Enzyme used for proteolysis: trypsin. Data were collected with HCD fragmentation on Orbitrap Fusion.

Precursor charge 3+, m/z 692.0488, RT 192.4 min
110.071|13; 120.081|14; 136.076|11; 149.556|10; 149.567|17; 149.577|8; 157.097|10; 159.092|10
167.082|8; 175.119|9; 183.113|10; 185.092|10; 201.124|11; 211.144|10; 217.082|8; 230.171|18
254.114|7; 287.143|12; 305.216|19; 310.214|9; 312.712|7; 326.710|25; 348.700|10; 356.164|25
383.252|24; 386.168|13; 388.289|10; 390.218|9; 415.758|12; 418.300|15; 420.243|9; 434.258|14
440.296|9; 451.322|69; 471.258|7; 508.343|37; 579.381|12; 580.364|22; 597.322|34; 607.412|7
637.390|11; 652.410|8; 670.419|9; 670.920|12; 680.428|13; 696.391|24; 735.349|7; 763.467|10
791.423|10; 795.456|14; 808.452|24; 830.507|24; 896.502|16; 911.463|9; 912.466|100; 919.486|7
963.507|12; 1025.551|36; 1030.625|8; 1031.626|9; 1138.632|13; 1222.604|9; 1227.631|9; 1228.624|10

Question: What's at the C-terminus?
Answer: Lysine, K.

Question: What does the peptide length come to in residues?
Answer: 13 residues in total.

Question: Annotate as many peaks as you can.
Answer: b5 at 912.466, y1 at 451.322, y2 at 508.343, b6 at 1025.551, b2 at 597.322, b3 at 696.391, y5 at 808.452, whole tag at 305.216, b1 at 434.258, b7 at 1138.632, Imm-Y at 136.076, y3 at 637.390, y5-NH3 at 791.423, y6-NH3 at 919.486

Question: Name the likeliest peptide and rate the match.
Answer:
  (+304.21)-EYVTDLLQGNEGK(+304.21) (confidence 99%)

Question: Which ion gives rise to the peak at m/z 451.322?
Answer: Ion: y1. m/z: 451.322. Corresponds to the last residue (K), charge 1+.

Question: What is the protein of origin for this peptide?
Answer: Activating signal cointegrator 1 (Trip4, Q9QXN3), residues 47 to 59.

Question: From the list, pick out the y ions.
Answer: y1, y2, y3 and y5.